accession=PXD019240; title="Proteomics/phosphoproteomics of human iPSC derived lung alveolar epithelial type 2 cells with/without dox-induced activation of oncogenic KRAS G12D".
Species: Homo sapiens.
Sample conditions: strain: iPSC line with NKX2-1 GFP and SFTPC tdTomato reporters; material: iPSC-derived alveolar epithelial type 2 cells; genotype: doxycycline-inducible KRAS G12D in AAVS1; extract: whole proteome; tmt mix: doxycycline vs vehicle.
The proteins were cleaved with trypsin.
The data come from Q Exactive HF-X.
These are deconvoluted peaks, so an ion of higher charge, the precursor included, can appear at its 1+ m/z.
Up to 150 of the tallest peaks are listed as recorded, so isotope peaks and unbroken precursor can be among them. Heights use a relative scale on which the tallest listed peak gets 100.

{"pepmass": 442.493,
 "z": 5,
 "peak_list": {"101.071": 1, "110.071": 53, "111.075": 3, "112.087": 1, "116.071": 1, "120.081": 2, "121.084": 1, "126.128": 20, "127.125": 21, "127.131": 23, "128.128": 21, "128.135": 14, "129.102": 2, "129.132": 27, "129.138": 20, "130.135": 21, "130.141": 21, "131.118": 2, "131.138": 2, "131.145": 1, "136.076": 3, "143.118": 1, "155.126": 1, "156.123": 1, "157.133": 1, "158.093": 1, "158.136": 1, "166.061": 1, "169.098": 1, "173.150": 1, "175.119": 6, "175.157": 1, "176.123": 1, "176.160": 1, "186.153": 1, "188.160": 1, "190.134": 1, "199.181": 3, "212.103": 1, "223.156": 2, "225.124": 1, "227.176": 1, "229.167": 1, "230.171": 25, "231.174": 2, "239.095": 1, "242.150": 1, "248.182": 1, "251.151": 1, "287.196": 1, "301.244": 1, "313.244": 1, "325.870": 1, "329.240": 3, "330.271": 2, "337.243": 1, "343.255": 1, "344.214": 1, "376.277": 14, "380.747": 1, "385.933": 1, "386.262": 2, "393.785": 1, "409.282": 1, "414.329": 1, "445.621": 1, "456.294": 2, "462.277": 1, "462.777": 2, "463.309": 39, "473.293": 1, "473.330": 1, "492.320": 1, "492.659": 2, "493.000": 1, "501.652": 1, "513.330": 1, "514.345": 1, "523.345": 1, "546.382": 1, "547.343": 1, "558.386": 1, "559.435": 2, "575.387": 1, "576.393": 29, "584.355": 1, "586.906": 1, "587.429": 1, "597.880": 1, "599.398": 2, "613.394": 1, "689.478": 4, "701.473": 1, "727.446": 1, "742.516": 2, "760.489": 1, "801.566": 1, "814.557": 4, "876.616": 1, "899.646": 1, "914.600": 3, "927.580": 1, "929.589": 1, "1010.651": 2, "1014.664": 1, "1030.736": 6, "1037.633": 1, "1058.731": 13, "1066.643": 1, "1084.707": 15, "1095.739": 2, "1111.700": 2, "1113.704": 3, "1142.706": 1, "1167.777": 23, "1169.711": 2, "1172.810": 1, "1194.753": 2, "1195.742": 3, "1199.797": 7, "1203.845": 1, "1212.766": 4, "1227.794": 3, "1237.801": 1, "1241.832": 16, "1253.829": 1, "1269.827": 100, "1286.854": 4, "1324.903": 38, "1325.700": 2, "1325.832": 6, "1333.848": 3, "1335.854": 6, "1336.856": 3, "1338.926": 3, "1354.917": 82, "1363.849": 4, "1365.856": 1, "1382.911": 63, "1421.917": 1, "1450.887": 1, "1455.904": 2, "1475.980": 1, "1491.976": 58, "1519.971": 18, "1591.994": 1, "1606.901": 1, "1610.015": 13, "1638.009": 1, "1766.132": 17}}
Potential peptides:
#1 [+229.1629]-K[+229.1629]NK[+229.1629]PNLHILSK[+229.1629] - 0.99
Modified residues: a TMT 6/10/11-plex tag on the N-terminus, a TMT 6/10/11-plex tag on K1, a TMT 6/10/11-plex tag on K3 and a TMT 6/10/11-plex tag on K11
Formula: C90[13C]16H182N22[15N]4O23
Cleavages seen: 10 of 10
Protein: Microprocessor complex subunit DGCR8 (DGCR8, Q8WYQ5)
Location: 724-734
Species: Homo sapiens
Order taken from the database: none
Fragment annotation: y1 = 376.277, y2 = 463.309, y3 = 576.393, y4 = 689.478, b1 = 587.429, b2 = 701.473, b3 = 1058.731, b4³⁺ = 385.933, b5 = 1269.827, b6 = 1382.911, b7 = 1519.971, b7²⁺ = 760.489, y2-H2O²⁺ = 223.156, y3-H2O = 558.386, a1 = 559.435, a3 = 1030.736, a5 = 1241.832, a6 = 1354.917, a7 = 1491.976, internal IL-CO = 199.181, internal PN = 212.103, internal IL = 227.176, internal LH = 251.151, immonium H = 110.071, intact tag = 230.171, reporter = 126.128, reporter = 127.125, reporter = 127.131, reporter = 128.128, reporter = 128.135, reporter = 129.132, reporter = 129.138, reporter = 130.135, reporter = 130.141, reporter = 131.138, reporter = 131.145, immonium H iso1 = 111.075, intact tag iso1 = 231.174